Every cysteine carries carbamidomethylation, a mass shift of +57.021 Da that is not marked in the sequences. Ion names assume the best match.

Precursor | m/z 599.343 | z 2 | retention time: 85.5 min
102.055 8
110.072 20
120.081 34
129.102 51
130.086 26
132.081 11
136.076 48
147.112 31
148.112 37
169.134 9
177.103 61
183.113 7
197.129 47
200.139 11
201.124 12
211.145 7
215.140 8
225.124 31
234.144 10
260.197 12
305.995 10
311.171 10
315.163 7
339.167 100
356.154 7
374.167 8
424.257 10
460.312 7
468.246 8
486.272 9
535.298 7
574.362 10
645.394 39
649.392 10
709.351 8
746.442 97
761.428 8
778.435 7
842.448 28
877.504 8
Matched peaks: 147.11 = y1, 260.20 = y2, 460.31 = y4, 574.36 = y5, 645.39 = y6, 746.44 = y7, 225.12 = b2, 339.17 = b3, 129.10 = y1-H2O, 130.09 = y1-NH3, 197.13 = a2, 311.17 = a3, 183.11 = SI-H2O internal, 201.12 = SI internal, 215.14 = IT internal, 374.17 = TANS internal
First choice: [Gln->pyro-Glu]-QLNITANSIIK, probability 99%
Molecular formula: C53H92N14O17
Theoretical neutral mass: 1196.6765 Da
Matched intensity: 56%
Bonds covered: 8 of 10
Source protein: Alpha/beta hydrolase fold-5 domain-containing protein (CD630_22280, Q186B9)
Position in protein: 250-260
Observed mass: 1196.671 Da
Residues the ladder does not order: Q1-L2, S8-I9

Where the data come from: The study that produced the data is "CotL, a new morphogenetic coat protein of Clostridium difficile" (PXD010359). Sampled organism(s): Clostridioides difficile 630. Experimental condition: strain: 630; material: spores; extract: total spore proteins, urea 8 M. Protease: trypsin. Acquisition details: instrument Q Exactive HF, fragmentation HCD.